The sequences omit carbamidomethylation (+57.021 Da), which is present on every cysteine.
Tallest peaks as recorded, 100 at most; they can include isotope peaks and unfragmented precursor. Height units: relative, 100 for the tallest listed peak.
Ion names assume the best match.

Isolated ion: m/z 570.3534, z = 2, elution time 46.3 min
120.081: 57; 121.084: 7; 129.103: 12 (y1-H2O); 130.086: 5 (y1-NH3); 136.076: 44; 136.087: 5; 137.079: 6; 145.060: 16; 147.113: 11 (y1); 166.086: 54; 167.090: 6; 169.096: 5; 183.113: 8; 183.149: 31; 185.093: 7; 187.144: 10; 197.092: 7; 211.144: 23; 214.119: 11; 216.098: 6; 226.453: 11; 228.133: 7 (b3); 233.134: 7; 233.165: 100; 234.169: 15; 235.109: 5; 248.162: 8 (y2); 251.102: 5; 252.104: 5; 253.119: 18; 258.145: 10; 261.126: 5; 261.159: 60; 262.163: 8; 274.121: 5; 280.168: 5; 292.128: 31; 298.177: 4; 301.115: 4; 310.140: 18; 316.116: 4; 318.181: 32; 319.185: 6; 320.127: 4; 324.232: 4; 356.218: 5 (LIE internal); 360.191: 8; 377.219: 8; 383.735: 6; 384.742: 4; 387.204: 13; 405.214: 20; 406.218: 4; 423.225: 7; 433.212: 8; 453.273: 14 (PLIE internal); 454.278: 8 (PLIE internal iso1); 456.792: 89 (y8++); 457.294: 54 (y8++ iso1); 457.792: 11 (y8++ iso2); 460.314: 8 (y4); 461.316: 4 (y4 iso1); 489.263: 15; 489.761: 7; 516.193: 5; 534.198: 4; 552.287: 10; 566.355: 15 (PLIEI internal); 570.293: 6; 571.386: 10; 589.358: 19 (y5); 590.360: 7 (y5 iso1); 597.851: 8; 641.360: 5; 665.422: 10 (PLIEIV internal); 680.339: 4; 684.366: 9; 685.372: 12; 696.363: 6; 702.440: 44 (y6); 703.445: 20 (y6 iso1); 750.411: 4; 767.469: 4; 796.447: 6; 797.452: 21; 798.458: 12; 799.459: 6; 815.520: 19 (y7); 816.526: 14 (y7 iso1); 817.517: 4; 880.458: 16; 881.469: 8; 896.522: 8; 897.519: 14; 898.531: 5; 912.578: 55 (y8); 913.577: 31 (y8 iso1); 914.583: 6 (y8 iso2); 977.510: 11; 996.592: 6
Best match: AGVPLIEIVTK
ID confidence: 0.99
Formula: C53H94N12O15
Calculated mass: 1138.6962 Da
Error: -3.4 ppm
Backbone bonds with an ion: 7 of 10
Precursor neutral mass: 1138.692 Da
Residues the ladder does not order: A1-V3, I8-V9

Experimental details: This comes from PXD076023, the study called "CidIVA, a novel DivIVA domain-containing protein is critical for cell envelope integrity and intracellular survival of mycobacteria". Sample conditions: organism: Mycobacterium smegmatis; material: cell lysate immunoprecipitate; treatment: anti-FLAG pull-down; time: 12 h growth. The peptides come from proteins digested with trypsin. Tandem mass spectra were obtained on orbitrap by means of HCD fragmentation.